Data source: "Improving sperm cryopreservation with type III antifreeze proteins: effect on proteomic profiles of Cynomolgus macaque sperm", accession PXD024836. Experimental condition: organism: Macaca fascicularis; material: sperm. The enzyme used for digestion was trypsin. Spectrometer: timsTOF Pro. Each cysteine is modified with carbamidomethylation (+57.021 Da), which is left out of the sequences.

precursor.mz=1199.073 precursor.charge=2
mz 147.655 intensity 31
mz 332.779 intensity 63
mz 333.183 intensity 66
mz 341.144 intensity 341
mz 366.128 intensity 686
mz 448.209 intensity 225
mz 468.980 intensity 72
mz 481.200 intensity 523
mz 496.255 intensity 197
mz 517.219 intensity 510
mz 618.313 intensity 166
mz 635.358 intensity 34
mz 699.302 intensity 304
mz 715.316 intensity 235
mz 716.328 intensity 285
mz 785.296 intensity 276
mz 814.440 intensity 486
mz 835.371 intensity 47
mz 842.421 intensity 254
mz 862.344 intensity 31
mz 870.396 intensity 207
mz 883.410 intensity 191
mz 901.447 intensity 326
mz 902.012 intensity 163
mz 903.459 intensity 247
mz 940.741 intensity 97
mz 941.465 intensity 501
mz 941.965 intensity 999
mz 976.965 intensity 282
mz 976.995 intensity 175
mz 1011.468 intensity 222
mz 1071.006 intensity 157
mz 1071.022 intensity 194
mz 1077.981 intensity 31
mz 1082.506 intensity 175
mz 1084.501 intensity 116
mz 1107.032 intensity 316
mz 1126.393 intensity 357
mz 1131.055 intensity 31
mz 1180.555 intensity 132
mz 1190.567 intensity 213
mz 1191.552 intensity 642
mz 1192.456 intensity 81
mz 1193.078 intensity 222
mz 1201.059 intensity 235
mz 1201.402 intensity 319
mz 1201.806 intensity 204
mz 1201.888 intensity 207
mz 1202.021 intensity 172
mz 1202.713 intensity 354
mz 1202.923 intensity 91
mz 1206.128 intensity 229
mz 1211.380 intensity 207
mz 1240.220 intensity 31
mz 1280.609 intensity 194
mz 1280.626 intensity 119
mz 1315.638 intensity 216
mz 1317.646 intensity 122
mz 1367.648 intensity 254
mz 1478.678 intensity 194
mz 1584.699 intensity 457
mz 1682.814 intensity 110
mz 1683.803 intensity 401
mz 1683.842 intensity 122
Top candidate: DAATSAPTPAQAPTSESPVAVDASR, probability 90%
Modifications: none
Elemental formula: C99H161N29O40
Share of listed intensity explained: 25%
Order taken from the database: D1-A6, P7-T8, P9-A10, P13-T14, E16-S17, P18-V19, A20-V21, A23-R25
Fragment annotation: y3 +ASR 333.18, y4 +D 448.21, y6 +AV 618.31, y8 +PV 814.44, y13 1315.64, y17 1682.81, b6 517.22, b8 +PT 715.32, b10 +PA 883.41, b11 +Q 1011.47, b12 +A 1082.51, b14 +PT 1280.61, b15 +S 1367.65, b4-H2O 341.14, b16-H2O 1478.68, prec-NH3^2+ 1190.57